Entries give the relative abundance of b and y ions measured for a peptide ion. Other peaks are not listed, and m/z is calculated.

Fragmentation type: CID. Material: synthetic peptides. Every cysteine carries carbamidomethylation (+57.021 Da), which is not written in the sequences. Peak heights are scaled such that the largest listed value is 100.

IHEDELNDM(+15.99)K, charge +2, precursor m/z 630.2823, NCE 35
251.150 53 b2
294.148 30 y2
380.193 21 b3
409.175 5 y3
495.220 12 b4
523.218 11 y4
573.740 92 y9²⁺
624.262 7 b5
636.302 4 y5
737.346 11 b6
765.345 16 y6
851.389 7 b7
880.372 27 y7
966.416 45 b8
1009.414 100 y8
1113.452 6 b9

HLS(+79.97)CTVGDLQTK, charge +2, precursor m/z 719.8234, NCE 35
248.160 8 y2
251.150 42 b2
331.179 5 y6²⁺
376.219 7 y3
380.714 4 y7²⁺
389.651 4 b6²⁺
418.149 6 b3
431.237 2 y8²⁺
475.676 3 b8²⁺
489.303 65 y4
511.253 3 y9²⁺
532.218 12 b9²⁺
578.179 9 b4
596.247 3 b10²⁺
604.330 11 y5
646.771 9 b11²⁺
651.294 22 y11²⁺
661.352 100 y6
679.227 7 b5
760.420 42 y7
778.295 8 b6
835.317 8 b7
861.468 13 y8
950.344 37 b8
1021.498 24 y9
1063.428 6 b9
1188.497 33 y10
1191.486 16 b10
1292.534 3 b11
1301.581 2 y11

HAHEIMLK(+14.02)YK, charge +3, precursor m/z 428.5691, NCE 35
147.113 3 y1
155.592 3 y2²⁺
173.585 8 b3²⁺
209.103 20 b2
238.106 27 b4²⁺
283.189 11 y4²⁺
294.648 79 b5²⁺
310.176 6 y2
346.162 18 b3
348.709 29 y5²⁺
360.168 29 b6²⁺
405.251 50 y6²⁺
416.710 100 b7²⁺
452.287 14 y3
469.773 29 y7²⁺
475.205 64 b4
487.766 7 b8²⁺
538.302 31 y8²⁺
565.371 50 y4
569.297 31 b9²⁺
573.821 26 y9²⁺
588.289 30 b5
696.411 76 y5
719.329 5 b6
809.495 9 y6
832.413 4 b7
938.538 3 y7

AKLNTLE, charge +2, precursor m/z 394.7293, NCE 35
148.060 44 y1
200.139 17 b2
261.145 8 y2
313.223 6 b3
321.203 18 b6²⁺
362.192 11 y3
427.266 9 b4
476.235 7 y4
528.314 8 b5
589.319 29 y5
641.398 100 b6
717.414 2 y6

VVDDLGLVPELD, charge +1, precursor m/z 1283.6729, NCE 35
473.224 5 y4
572.293 6 y5
599.304 3 b6
712.388 26 b7
742.398 3 y7
811.456 100 b8
855.482 1 y8
908.509 1 b9
1037.551 5 b10
1150.635 22 b11

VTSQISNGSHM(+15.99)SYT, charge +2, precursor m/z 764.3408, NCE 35
283.129 8 y2
288.155 3 b3
416.214 7 b4
456.679 1 y8²⁺
500.195 2 y9²⁺
506.246 2 b10²⁺
517.196 6 y4
529.298 25 b5
556.737 3 y10²⁺
579.764 11 b11²⁺
616.330 11 b6
620.767 13 y11²⁺
623.280 23 b12²⁺
654.255 23 y5
664.283 6 y12²⁺
704.812 100 b13²⁺
714.807 17 y13²⁺
730.373 8 b7
741.287 11 y6
787.394 4 b8
798.309 19 y7
874.427 3 b9
912.352 18 y8
999.384 73 y9
1011.485 11 b10
1112.468 17 y10
1158.521 2 b11
1240.526 4 y11
1245.553 22 b12

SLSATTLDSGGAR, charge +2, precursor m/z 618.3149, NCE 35
201.123 11 b2
246.156 3 y2
288.155 7 b3
303.178 8 y3
359.193 5 b4
360.199 27 y4
439.222 4 y9²⁺
447.231 32 y5
460.240 17 b5
474.741 3 y10²⁺
518.257 59 y11²⁺
561.288 17 b6
562.258 100 y6
674.372 24 b7
675.342 75 y7
776.390 76 y8
789.399 21 b8
876.431 12 b9
877.437 73 y9
933.452 4 b10
948.474 23 y10
990.474 4 b11
1035.506 59 y11
1061.511 5 b12

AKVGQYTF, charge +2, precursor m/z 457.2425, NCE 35
166.086 33 y1
200.139 44 b2
267.134 14 y2
299.208 5 b3
324.179 2 b6²⁺
356.229 8 b4
374.703 14 b7²⁺
421.724 2 y7²⁺
430.197 35 y3
484.288 33 b5
558.256 5 y4
615.277 7 y5
647.351 15 b6
714.346 100 y6
748.399 63 b7

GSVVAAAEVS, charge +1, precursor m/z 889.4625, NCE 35
414.235 8 b5
476.235 3 y5
485.272 4 b6
556.309 5 b7
685.352 11 b8
784.420 100 b9

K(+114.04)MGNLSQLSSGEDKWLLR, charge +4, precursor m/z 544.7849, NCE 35
175.119 1 y1
201.147 1 y3²⁺
216.107 2 b3²⁺
277.501 1 y6³⁺
288.203 3 y2
294.187 1 y4²⁺
329.671 7 b5²⁺
339.522 1 y8³⁺
358.234 3 y5²⁺
373.187 31 b6²⁺
374.186 13 b2
397.544 4 y10³⁺
401.287 4 y3
415.748 9 y6²⁺
431.207 3 b3
435.238 14 y11³⁺
437.216 27 b7²⁺
477.925 27 y12³⁺
480.269 11 y7²⁺
493.758 45 b8²⁺
506.935 31 y13³⁺
508.780 24 y8²⁺
530.591 18 b14³⁺
537.274 4 b9²⁺
552.296 17 y9²⁺
580.790 4 b10²⁺
587.366 9 y4
592.618 6 b15³⁺
595.812 100 y10²⁺
601.651 6 y16³⁺
609.301 2 b11²⁺
630.312 6 b16³⁺
645.332 4 y17³⁺
652.354 95 y11²⁺
658.334 30 b5
668.007 4 b17³⁺
673.822 4 b12²⁺
715.461 6 y5
716.383 99 y12²⁺
731.336 5 b13²⁺
745.366 14 b6
759.899 23 y13²⁺
795.383 4 b14²⁺
816.441 2 y14²⁺
873.425 8 b7
888.423 2 b15²⁺
901.973 3 y16²⁺
959.531 1 y7
1016.552 1 y8
1103.584 1 y9
1190.616 2 y10

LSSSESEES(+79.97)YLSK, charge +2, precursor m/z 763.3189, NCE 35
234.145 6 y2
288.155 3 b3
347.229 26 y3
375.187 6 b4
403.670 8 y6²⁺
468.192 16 y7²⁺
504.230 28 b5
510.292 27 y4
511.708 12 y8²⁺
576.229 7 y9²⁺
591.262 7 b6
619.745 3 y10²⁺
663.261 75 y11²⁺
677.291 35 y5
706.777 17 y12²⁺
720.305 66 b7
806.333 7 y6
849.347 12 b8
935.376 11 y7
1016.346 4 b9
1022.408 100 y8
1151.450 15 y9
1179.409 5 b10
1238.482 20 y10
1292.493 7 b11
1325.514 29 y11
1379.525 2 b12
1412.547 3 y12